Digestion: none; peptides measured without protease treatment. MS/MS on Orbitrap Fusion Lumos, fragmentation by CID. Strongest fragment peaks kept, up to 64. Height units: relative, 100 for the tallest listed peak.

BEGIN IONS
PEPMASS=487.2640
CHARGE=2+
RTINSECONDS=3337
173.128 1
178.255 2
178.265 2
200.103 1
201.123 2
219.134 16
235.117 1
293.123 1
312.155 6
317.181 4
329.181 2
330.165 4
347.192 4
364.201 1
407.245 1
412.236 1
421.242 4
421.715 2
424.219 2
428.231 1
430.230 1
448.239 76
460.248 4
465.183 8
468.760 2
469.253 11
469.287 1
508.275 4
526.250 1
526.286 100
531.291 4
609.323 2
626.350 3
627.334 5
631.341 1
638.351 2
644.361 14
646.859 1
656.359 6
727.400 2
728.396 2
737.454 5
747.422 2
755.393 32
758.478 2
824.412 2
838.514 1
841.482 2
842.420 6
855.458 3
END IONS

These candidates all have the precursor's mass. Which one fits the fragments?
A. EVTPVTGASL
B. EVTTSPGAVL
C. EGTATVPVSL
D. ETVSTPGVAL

A = EVTPVTGASL. Matched b and y ions per candidate: 9 for A, 3 for B, 3 for C and 3 for D.

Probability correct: 0.99
Peak assignments: 526.286: b5+ | 448.239: y5+ | 755.393: b8+ | 219.134: y2+ | 644.361: y7+ | 312.155: b3-H2O+ | 842.420: b9+ | 627.334: b6+ | 508.275: b5-H2O+ | 330.165: b3+ | 347.192: y4+ | 626.350: y7-H2O+ | 727.400: y8-H2O+ | 329.181: y4-H2O+ | 824.412: b9-H2O+ | 609.323: b6-H2O+ | 201.123: a2+ | 430.230: y5-H2O+
Looks chimeric with: EVINTVAQV (2+, m/z 486.77): 317.181: y3+ | 631.341: y6+ | 656.359: b6+ | 855.458: b8+